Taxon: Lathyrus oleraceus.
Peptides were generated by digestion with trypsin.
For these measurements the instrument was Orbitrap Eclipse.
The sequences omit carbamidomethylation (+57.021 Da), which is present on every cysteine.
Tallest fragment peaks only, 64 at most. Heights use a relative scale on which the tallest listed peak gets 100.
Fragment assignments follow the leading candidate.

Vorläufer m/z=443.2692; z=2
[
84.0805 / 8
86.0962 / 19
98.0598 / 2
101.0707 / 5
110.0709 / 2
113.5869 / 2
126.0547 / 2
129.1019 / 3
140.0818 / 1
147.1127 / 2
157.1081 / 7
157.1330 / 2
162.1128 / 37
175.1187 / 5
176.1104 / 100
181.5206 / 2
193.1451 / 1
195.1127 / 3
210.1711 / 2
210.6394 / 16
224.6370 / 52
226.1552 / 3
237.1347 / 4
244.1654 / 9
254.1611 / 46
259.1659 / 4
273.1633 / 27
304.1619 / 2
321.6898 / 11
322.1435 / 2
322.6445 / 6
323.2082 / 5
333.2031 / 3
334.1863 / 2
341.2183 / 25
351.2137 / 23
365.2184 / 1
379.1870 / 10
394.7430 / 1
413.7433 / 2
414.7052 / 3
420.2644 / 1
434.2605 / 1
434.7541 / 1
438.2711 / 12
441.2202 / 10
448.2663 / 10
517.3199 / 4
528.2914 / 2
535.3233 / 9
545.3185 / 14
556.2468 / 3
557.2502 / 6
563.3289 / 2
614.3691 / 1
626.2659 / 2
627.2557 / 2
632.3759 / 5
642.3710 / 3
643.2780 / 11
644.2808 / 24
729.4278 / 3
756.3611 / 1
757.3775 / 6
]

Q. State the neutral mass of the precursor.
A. The expression (m/z − 1.00728) × 2 evaluates to 884.524 Da.

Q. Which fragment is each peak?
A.
y1 +K	147.1127
y2 +P	244.1654
y3 +P	341.2183
y4 +P	438.2711
y5 +P	535.3233
y6 +P	632.3759
y7 +P	729.4278
y7^2+	365.2184
b2 +RP	254.1611
b3 +P	351.2137
b4 +P	448.2663
b4^2+	224.6370
b5 +P	545.3185
b5^2+	273.1633
b6 +P	642.3710
b6^2+	321.6898
y1-H2O	129.1019
y2-H2O	226.1552
y3-H2O	323.2082
b2-NH3	237.1347
b3-H2O	333.2031
b3-NH3	334.1863
b5-NH3	528.2914
precursor-H2O^2+	434.2605
precursor-NH3^2+	434.7541
internal PP	195.1127
immonium K-NH3	84.0805

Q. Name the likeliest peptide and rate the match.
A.
1. RPPPPPPK - 0.99

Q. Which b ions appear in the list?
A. b2, b3, b4, b5 and b6.

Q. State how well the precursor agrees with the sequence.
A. The calculated m/z is 443.2689, so the error is +0.7 ppm.